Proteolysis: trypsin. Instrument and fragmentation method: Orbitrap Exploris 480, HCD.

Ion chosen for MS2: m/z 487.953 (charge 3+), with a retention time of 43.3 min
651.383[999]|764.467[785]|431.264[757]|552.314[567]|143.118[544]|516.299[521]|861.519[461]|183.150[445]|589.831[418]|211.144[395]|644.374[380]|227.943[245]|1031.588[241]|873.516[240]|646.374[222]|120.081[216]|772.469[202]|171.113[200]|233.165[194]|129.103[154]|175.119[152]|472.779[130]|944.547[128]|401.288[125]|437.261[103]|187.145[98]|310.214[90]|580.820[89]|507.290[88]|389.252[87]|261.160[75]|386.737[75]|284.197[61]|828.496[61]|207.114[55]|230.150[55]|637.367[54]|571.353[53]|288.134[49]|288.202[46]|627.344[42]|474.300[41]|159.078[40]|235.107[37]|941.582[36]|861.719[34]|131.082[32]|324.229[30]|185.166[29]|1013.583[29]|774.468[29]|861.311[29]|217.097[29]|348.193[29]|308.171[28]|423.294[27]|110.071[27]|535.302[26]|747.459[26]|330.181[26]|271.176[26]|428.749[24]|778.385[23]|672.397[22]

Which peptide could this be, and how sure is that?
GLLFSATKQDLLR
Chance of being right: 0.99

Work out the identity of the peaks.
431.264 b(4), 143.118 a(2), 516.299 y(9)^2, 589.831 y(10)^2, 644.374 y(5), 1031.588 y(9), 873.516 y(7), 646.374 y(11)^2, 120.081 imm. F, 772.469 y(6), 171.113 b(2), 233.165 internal-LF-CO, 175.119 y(1), 472.779 y(8)^2, 944.547 y(8), 401.288 y(3), 437.261 y(7)^2, 580.820 y(10)-H2O^2, 507.290 y(9)-H2O^2, 261.160 internal-LF, 386.737 y(6)^2, 284.197 b(3), 207.114 internal-FS-CO, 230.150 internal-TK, 637.367 y(11)-H2O^2, 288.202 y(2), 627.344 y(5)-NH3, 159.078 internal-SA, 235.107 internal-FS, 131.082 internal-SA-CO, 1013.583 y(9)-H2O, 217.097 internal-FS-H2O, 348.193 internal-LFS, 330.181 internal-LFS-H2O, 271.176 y(2)-NH3, 428.749 y(7)-NH3^2
Likely co-fragmented peptide: IPLVYTLR, 2+, precursor 487.81. Ions: 211.144 b(2), 324.229 b(3), 389.252 y(3), 423.294 b(4), 552.314 y(4), 651.383 y(5), 764.467 y(6), 861.519 y(7)